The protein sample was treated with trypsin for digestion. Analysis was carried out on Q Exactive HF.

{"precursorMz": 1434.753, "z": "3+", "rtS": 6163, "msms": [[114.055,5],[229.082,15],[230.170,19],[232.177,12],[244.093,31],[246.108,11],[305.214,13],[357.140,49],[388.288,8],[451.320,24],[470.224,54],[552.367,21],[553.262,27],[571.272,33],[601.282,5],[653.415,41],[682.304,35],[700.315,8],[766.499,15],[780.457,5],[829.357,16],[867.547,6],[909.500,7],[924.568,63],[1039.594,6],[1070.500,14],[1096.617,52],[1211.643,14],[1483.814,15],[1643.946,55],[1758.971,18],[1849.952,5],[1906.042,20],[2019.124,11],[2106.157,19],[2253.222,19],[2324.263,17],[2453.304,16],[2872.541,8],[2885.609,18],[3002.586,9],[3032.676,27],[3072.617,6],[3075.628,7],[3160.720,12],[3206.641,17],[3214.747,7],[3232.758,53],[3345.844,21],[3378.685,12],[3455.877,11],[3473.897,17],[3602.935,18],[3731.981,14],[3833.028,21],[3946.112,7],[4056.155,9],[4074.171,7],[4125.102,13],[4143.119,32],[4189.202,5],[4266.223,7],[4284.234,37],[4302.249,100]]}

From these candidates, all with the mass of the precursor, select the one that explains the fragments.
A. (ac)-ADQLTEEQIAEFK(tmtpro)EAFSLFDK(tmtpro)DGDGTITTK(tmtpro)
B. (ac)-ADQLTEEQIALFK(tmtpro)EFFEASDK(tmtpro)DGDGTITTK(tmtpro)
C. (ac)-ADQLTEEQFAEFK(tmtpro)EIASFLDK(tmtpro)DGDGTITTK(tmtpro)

Chosen: A ((ac)-ADQLTEEQIAEFK(tmtpro)EAFSLFDK(tmtpro)DGDGTITTK(tmtpro)).

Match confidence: 99%
Fragment assignments: 114.055 = b1, 229.082 = b2, 244.093 = internal DQ, 305.214 = whole tag, 357.140 = b3, 451.320 = y1, 470.224 = b4, 552.367 = y2, 553.262 = b5-H2O, 571.272 = b5, 653.415 = y3, 682.304 = b6-H2O, 700.315 = b6, 766.499 = y4, 780.457 = internal AEFK(tmtpro), 829.357 = b7, 867.547 = y5, 924.568 = y6, 1039.594 = y7, 1070.500 = b9, 1096.617 = y8, 1211.643 = y9, 1643.946 = y10, 1758.971 = y11, 1849.952 = b13, 1906.042 = y12, 2019.124 = y13, 2106.157 = y14, 2253.222 = y15, 2324.263 = y16, 2453.304 = y17, 2885.609 = y18, 3032.676 = y19, 3206.641 = b22, 3214.747 = y21-H2O, 3232.758 = y21, 3345.844 = y22, 3378.685 = b24, 3455.877 = y23-H2O, 3473.897 = y23, 3602.935 = y24, 3731.981 = y25, 3833.028 = y26, 3946.112 = y27, 4056.155 = y28-H2O, 4074.171 = y28, 4189.202 = y29, 4302.249 = parent